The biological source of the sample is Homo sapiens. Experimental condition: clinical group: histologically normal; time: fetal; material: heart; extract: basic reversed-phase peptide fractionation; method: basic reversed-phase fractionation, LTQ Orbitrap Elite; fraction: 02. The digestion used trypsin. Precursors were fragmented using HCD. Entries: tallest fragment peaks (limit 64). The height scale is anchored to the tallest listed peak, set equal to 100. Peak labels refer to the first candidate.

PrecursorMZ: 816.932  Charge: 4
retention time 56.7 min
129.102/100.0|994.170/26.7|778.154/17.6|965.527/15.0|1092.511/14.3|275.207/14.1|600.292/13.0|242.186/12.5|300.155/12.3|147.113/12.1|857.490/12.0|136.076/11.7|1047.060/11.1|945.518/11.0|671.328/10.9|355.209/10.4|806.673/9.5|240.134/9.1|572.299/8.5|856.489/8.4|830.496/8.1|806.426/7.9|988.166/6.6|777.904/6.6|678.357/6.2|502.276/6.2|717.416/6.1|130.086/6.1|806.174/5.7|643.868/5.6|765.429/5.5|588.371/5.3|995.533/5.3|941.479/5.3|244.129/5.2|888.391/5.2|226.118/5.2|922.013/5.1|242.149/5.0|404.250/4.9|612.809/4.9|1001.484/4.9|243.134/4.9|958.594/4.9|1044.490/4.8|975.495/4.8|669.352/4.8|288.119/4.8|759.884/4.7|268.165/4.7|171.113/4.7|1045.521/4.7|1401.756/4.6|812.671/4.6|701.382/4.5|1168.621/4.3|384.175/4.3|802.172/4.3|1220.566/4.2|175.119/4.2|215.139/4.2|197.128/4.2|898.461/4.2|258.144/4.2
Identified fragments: 129.102: a1; 994.170: y26(3+); 778.154: y27(4+) M+1; 965.527: y17(2+); 275.207: y2; 242.186: internal-LK; 147.113: y1; 857.490: y15(2+); 136.076: immonium Y; 1047.060: y18(2+); 240.134: internal-EK-H2O; 572.299: b5; 830.496: y7; 777.904: y27(4+); 717.416: y6; 130.086: y1-NH3; 643.868: y11(2+); 765.429: y13(2+); 588.371: y5; 941.479: y24(3+); 244.129: internal-DK; 922.013: y16(2+); 404.250: y3; 243.134: internal-EL; 958.594: y8; 1044.490: b9; 288.119: internal-GTE; 268.165: b2-NH3; 1401.756: y12; 812.671: p-NH3(4+); 701.382: y12(2+); 1168.621: y20(2+); 215.139: internal-EL-CO; 898.461: y23(3+); 258.144: internal-EK
Proposed sequence: (carb)-LKGTEDELDKYSEALKDAQEKLELAEKK
P(correct): 90%
Modifications: carbamylation on the N-terminus; Share of listed intensity explained: 65%; Bond coverage: 20 of 27